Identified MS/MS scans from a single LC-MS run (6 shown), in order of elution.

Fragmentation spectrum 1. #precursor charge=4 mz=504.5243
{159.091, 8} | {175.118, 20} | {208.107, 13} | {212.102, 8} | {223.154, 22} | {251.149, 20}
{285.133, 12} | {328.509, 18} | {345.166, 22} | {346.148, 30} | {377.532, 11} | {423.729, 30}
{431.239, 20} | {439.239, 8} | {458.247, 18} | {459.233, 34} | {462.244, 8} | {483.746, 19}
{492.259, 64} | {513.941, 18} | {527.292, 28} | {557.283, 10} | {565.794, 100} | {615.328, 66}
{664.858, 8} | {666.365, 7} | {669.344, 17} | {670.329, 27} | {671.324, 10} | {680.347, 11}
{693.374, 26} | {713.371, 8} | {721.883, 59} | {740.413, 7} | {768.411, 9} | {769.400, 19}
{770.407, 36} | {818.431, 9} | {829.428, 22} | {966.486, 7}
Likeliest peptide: QPHLPGGVVFHYRPGPTR (99%)
Theoretical neutral mass: 2014.0649 Da; Error: +1.6 ppm; Observed mass: 2014.068 Da; Order not fixed by the main ion series: Q1-L4, Y12-R13, P14-T17
Ions assigned:
{159.091, 8} "none" | {175.118, 20} "y1" | {208.107, 13} "b2-H2O" | {212.102, 8} "int PGG" | {223.154, 22} "int HL-CO" | {251.149, 20} "int HL"
{285.133, 12} "int FH" | {328.509, 18} "y8+++" | {345.166, 22} "b3-H2O" | {346.148, 30} "b3-NH3" | {377.532, 11} "y9+++" | {423.729, 30} "y7++"
{431.239, 20} "none" | {439.239, 8} "none" | {458.247, 18} "b4-H2O" | {459.233, 34} "b4-NH3" | {462.244, 8} "none" | {483.746, 19} "y8-NH3++"
{492.259, 64} "y8++" | {513.941, 18} "y14+++" | {527.292, 28} "y5" | {557.283, 10} "y9-NH3++" | {565.794, 100} "y9++" | {615.328, 66} "y10++"
{664.858, 8} "y11++" | {666.365, 7} "y6-NH3" | {669.344, 17} "b7-H2O" | {670.329, 27} "b7-NH3" | {671.324, 10} "none" | {680.347, 11} "none"
{693.374, 26} "y12++" | {713.371, 8} "y13-NH3++" | {721.883, 59} "y13++" | {740.413, 7} "none" | {768.411, 9} "b8-H2O" | {769.400, 19} "b8-NH3"
{770.407, 36} "y14++" | {818.431, 9} "y15-NH3++" | {829.428, 22} "y7-NH3" | {966.486, 7} "y8-NH3"

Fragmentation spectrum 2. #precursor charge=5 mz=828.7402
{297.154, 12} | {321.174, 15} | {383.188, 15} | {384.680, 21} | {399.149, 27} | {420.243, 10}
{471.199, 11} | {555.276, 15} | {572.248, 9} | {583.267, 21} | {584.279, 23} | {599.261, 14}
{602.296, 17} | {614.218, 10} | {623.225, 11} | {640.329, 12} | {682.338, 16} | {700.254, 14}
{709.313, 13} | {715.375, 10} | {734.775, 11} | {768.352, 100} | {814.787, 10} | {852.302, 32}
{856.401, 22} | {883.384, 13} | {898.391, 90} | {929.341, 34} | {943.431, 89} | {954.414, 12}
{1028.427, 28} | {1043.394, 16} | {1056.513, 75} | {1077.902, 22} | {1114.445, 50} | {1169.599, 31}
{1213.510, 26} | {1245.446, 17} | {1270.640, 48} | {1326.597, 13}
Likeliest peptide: RGDGWHC[+57.0215]EC[+57.0215]SPGSC[+57.0215]GPGLDC[+57.0215]VPEGDALVC[+57.0215]ADPC[+57.0215]QAHR (90%)
Theoretical neutral mass: 4138.6655 Da; Error: -0.2 ppm; Observed mass: 4138.665 Da; Order not fixed by the main ion series: R1-W5, C7-S10, P11-G12, S13-G15, P16-G17, L18-D19, C20-V21, P22-A26, P32-R37
Ions assigned:
{297.154, 12} "none" | {321.174, 15} "none" | {383.188, 15} "int PGLD" | {384.680, 21} "y6++" | {399.149, 27} "int PEGD" | {420.243, 10} "none"
{471.199, 11} "none" | {555.276, 15} "none" | {572.248, 9} "b5" | {583.267, 21} "int PEGDAL" | {584.279, 23} "none" | {599.261, 14} "y16+++"
{602.296, 17} "none" | {614.218, 10} "b10-H2O++" | {623.225, 11} "b10++" | {640.329, 12} "none" | {682.338, 16} "none" | {700.254, 14} "b12++"
{709.313, 13} "b6" | {715.375, 10} "none" | {734.775, 11} "b13-H2O++" | {768.352, 100} "y6" | {814.787, 10} "b14-H2O++" | {852.302, 32} "b15++"
{856.401, 22} "none" | {883.384, 13} "y7" | {898.391, 90} "y16++" | {929.341, 34} "b17++" | {943.431, 89} "none" | {954.414, 12} "y8"
{1028.427, 28} "none" | {1043.394, 16} "b19++" | {1056.513, 75} "none" | {1077.902, 22} "none" | {1114.445, 50} "y9" | {1169.599, 31} "none"
{1213.510, 26} "y10" | {1245.446, 17} "b10" | {1270.640, 48} "none" | {1326.597, 13} "y11"

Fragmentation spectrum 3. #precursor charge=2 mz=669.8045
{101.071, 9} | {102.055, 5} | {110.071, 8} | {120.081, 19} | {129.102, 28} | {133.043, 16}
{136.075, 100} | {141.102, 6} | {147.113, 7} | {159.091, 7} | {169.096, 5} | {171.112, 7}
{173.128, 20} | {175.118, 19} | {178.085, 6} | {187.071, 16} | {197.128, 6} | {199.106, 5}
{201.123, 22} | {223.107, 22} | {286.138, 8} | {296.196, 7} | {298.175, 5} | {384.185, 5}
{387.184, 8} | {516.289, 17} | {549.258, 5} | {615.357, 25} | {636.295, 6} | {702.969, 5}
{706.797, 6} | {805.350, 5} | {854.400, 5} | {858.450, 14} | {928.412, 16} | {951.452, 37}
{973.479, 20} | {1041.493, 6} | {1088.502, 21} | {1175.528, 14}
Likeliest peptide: YSDDGWVNLNR (99%)
Theoretical neutral mass: 1337.6000 Da; Error: -4.2 ppm; Observed mass: 1337.594 Da; Order not fixed by the main ion series: G5-W6, N8-N10
Ions assigned:
{101.071, 9} "none" | {102.055, 5} "none" | {110.071, 8} "none" | {120.081, 19} "none" | {129.102, 28} "none" | {133.043, 16} "none"
{136.075, 100} "imm. Y" | {141.102, 6} "none" | {147.113, 7} "none" | {159.091, 7} "imm. W" | {169.096, 5} "none" | {171.112, 7} "none"
{173.128, 20} "none" | {175.118, 19} "y1" | {178.085, 6} "none" | {187.071, 16} "none" | {197.128, 6} "none" | {199.106, 5} "none"
{201.123, 22} "none" | {223.107, 22} "a2" | {286.138, 8} "none" | {296.196, 7} "none" | {298.175, 5} "none" | {384.185, 5} "none"
{387.184, 8} "none" | {516.289, 17} "y4" | {549.258, 5} "none" | {615.357, 25} "y5" | {636.295, 6} "none" | {702.969, 5} "none"
{706.797, 6} "none" | {805.350, 5} "none" | {854.400, 5} "none" | {858.450, 14} "y7" | {928.412, 16} "none" | {951.452, 37} "none"
{973.479, 20} "y8" | {1041.493, 6} "none" | {1088.502, 21} "y9" | {1175.528, 14} "y10"

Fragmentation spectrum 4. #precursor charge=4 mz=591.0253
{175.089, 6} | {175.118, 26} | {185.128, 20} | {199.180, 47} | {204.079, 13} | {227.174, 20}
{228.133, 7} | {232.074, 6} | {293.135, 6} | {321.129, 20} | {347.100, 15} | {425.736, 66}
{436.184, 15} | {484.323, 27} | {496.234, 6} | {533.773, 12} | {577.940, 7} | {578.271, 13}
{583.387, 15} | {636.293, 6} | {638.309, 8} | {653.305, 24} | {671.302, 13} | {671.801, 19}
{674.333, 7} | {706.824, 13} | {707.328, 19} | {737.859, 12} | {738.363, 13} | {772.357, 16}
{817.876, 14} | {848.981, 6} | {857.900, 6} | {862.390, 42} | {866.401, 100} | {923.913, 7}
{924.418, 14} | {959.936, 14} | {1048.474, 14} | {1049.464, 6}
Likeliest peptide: ALVC[+57.0215]ADPC[+57.0215]QAHRTLDEYWR (90%)
Theoretical neutral mass: 2360.0790 Da; Error: -2.9 ppm; Observed mass: 2360.072 Da; Order not fixed by the main ion series: A1-L2, V3-A5, Q9-A10, H11-D15, E16-W18
Ions assigned:
{175.089, 6} "none" | {175.118, 26} "y1" | {185.128, 20} "b2" | {199.180, 47} "none" | {204.079, 13} "none" | {227.174, 20} "none"
{228.133, 7} "none" | {232.074, 6} "none" | {293.135, 6} "none" | {321.129, 20} "none" | {347.100, 15} "int C[+57.0215]AD" | {425.736, 66} "none"
{436.184, 15} "none" | {484.323, 27} "none" | {496.234, 6} "none" | {533.773, 12} "none" | {577.940, 7} "y13+++" | {578.271, 13} "y13+++ M+1"
{583.387, 15} "none" | {636.293, 6} "none" | {638.309, 8} "y9++" | {653.305, 24} "y4" | {671.302, 13} "none" | {671.801, 19} "none"
{674.333, 7} "none" | {706.824, 13} "none" | {707.328, 19} "none" | {737.859, 12} "y11++" | {738.363, 13} "y11++ M+1" | {772.357, 16} "none"
{817.876, 14} "y12++" | {848.981, 6} "none" | {857.900, 6} "none" | {862.390, 42} "none" | {866.401, 100} "y13++" | {923.913, 7} "y14++"
{924.418, 14} "y14++ M+1" | {959.936, 14} "none" | {1048.474, 14} "none" | {1049.464, 6} "none"

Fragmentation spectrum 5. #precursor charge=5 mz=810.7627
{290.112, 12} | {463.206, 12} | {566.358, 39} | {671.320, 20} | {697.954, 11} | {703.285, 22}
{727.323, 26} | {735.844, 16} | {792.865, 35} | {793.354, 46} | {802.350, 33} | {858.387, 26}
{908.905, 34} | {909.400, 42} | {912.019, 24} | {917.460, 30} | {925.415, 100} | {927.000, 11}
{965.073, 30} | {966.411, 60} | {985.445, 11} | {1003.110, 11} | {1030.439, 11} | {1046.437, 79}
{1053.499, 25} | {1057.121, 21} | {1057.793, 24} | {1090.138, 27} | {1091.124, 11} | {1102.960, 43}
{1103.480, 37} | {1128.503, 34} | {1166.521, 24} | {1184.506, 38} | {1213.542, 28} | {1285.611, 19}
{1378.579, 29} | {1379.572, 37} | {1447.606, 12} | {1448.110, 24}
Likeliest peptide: FAGNYDLVYLHC[+57.0215]EVYLC[+57.0215]DTMNEKC[+57.0215]KPTC[+57.0215]SGTRF with an M+1 precursor (90%)
Theoretical neutral mass: 4047.7722 Da; Observed mass: 4048.777 Da (M+1 peak); Order not fixed by the main ion series: F1-L7, Y9-L10, C12-V14, P26-T27, C28-F33
Ions assigned:
{290.112, 12} "none" | {463.206, 12} "y8++" | {566.358, 39} "none" | {671.320, 20} "y11++" | {697.954, 11} "y17+++" | {703.285, 22} "none"
{727.323, 26} "y6" | {735.844, 16} "y12++" | {792.865, 35} "y13++" | {793.354, 46} "none" | {802.350, 33} "none" | {858.387, 26} "y14++"
{908.905, 34} "y15++" | {909.400, 42} "y15++ M+1" | {912.019, 24} "none" | {917.460, 30} "none" | {925.415, 100} "y8" | {927.000, 11} "none"
{965.073, 30} "y23+++" | {966.411, 60} "y16++" | {985.445, 11} "none" | {1003.110, 11} "none" | {1030.439, 11} "none" | {1046.437, 79} "y17++"
{1053.499, 25} "y9" | {1057.121, 21} "y25+++" | {1057.793, 24} "none" | {1090.138, 27} "y26+++" | {1091.124, 11} "none" | {1102.960, 43} "y18++"
{1103.480, 37} "none" | {1128.503, 34} "none" | {1166.521, 24} "none" | {1184.506, 38} "y19++" | {1213.542, 28} "y10" | {1285.611, 19} "none"
{1378.579, 29} "y22++" | {1379.572, 37} "none" | {1447.606, 12} "none" | {1448.110, 24} "none"

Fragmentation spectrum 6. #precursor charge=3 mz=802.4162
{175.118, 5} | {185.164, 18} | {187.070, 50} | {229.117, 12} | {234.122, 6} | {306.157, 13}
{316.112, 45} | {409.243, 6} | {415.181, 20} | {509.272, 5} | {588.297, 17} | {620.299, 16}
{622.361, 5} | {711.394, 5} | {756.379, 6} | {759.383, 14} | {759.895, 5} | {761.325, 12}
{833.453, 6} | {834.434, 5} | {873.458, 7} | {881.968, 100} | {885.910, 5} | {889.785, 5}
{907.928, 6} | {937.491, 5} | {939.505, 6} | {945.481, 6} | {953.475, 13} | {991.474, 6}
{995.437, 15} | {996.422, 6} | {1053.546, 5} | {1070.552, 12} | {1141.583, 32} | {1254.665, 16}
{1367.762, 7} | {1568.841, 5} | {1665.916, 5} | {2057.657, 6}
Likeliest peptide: GEEVVEPPSNLIAMEVSSKYVK (99%)
Theoretical neutral mass: 2404.2196 Da; Error: +3.0 ppm; Observed mass: 2404.227 Da; Order not fixed by the main ion series: G1-E2, V5-E6, S9-N10, E15-V16, S17-K19, Y20-K22
Ions assigned:
{175.118, 5} "none" | {185.164, 18} "none" | {187.070, 50} "b2" | {229.117, 12} "int EV" | {234.122, 6} "none" | {306.157, 13} "none"
{316.112, 45} "b3" | {409.243, 6} "y3" | {415.181, 20} "b4" | {509.272, 5} "int PPSNL" | {588.297, 17} "none" | {620.299, 16} "none"
{622.361, 5} "none" | {711.394, 5} "y6" | {756.379, 6} "none" | {759.383, 14} "none" | {759.895, 5} "none" | {761.325, 12} "none"
{833.453, 6} "y15++" | {834.434, 5} "none" | {873.458, 7} "y16-NH3++" | {881.968, 100} "y16++" | {885.910, 5} "none" | {889.785, 5} "none"
{907.928, 6} "none" | {937.491, 5} "y17-H2O++" | {939.505, 6} "y8" | {945.481, 6} "none" | {953.475, 13} "none" | {991.474, 6} "none"
{995.437, 15} "none" | {996.422, 6} "none" | {1053.546, 5} "y9-NH3" | {1070.552, 12} "y9" | {1141.583, 32} "y10" | {1254.665, 16} "y11"
{1367.762, 7} "y12" | {1568.841, 5} "y14" | {1665.916, 5} "y15" | {2057.657, 6} "none"

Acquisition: This one is from Homo sapiens. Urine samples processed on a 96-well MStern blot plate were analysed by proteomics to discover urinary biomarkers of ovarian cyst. Recorded for this sample: material: urine; method: MStern blot, Q Exactive, 75 min gradient, DDA. How were the ions fragmented? By HCD.